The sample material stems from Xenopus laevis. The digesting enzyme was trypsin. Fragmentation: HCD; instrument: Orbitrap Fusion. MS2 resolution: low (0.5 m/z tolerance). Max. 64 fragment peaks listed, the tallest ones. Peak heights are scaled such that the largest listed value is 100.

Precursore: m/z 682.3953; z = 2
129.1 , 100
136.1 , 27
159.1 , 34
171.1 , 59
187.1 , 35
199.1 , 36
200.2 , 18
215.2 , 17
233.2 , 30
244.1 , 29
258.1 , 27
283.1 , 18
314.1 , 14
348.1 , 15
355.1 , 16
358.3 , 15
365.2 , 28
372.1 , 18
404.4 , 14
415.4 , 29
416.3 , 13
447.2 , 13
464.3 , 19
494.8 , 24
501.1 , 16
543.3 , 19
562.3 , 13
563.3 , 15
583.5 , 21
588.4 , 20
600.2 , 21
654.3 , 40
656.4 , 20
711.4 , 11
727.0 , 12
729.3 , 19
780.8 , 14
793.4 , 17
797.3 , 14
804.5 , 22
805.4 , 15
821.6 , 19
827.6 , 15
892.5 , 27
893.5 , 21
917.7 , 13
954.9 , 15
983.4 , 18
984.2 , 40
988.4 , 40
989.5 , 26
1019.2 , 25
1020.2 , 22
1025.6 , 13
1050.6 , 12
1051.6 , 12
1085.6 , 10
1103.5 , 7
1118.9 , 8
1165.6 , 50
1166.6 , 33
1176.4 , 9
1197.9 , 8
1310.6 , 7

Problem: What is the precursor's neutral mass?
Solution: With 1.00728 as the proton mass, (m/z − 1.00728) × 2 = 1362.776 Da.

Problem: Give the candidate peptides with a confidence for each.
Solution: VVDSAYEVIKLK
Assignment confidence: secure
Alternatives: nothing close

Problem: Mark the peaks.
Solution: 729.3: y6, 365.2: y6 2+, 892.5: y7, 1050.6: y9, 1165.6: y10, 199.1: b2, 314.1: b3, 129.1: y1-H2O, 711.4: y6-H2O, 171.1: a2, 583.5: y10 2+ or y5-NH3, 136.1: imm Y, 1166.6: y10 M+1

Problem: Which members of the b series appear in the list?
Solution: b2 and b3.